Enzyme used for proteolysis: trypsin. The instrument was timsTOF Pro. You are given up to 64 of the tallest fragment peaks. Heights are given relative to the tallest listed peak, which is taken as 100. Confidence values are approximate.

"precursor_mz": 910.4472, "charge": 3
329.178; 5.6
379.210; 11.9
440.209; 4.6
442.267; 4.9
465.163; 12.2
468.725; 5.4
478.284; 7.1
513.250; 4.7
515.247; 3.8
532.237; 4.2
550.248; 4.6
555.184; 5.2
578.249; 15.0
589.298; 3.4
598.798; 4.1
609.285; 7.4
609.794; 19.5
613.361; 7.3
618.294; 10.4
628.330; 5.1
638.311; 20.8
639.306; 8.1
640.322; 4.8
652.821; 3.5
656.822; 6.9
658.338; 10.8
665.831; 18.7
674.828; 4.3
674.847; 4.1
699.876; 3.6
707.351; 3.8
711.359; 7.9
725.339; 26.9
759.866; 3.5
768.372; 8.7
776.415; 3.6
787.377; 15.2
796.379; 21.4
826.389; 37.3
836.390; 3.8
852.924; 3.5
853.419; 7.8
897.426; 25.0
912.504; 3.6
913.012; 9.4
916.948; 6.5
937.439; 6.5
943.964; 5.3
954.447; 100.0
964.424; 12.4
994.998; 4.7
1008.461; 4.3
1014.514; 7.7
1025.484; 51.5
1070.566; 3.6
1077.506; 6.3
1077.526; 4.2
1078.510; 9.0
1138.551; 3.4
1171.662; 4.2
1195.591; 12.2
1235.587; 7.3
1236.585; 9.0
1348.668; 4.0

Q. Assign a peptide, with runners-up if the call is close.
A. DGEYLKEEIGTLADGLAGATSC(cam)VFGR, firm, 99%

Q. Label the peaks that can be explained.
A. 379.210 (y3); 440.209 (y8-H2O 2+); 465.163 (b4); 468.725 (y9-H2O 2+); 478.284 (y4); 513.250 (y10 2+); 550.248 (a5); 578.249 (b5); 589.298 (y12-H2O 2+); 609.285 (b11-H2O 2+); 618.294 (b11 2+); 638.311 (y5); 665.831 (b12-H2O 2+); 674.828 (b12 2+); 725.339 (y6); 787.377 (b15-H2O 2+); 796.379 (b15 2+); 826.389 (y7); 852.924 (b16 2+); 897.426 (y8); 916.948 (b18 2+); 943.964 (b19-NH3 2+); 954.447 (y9); 964.424 (b8); 1008.461 (y10-NH3); 1025.484 (y10); 1077.506 (b9); 1138.551 (y11); 1195.591 (y12); 1235.587 (b11); 1236.585 (b11 isotope); 1348.668 (b12)

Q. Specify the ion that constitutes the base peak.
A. mz=954.447; ion=y9; description=the last 9 residues (GATSCVFGR), charge 1+

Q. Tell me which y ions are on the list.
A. y3, y4, y5, y6, y7, y8, y9, y10, y11 and y12.

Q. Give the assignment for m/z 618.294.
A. The annotation at m/z 618.294 is b11 2+, which stands for the first 11 residues (DGEYLKEEIGT), charge 2+.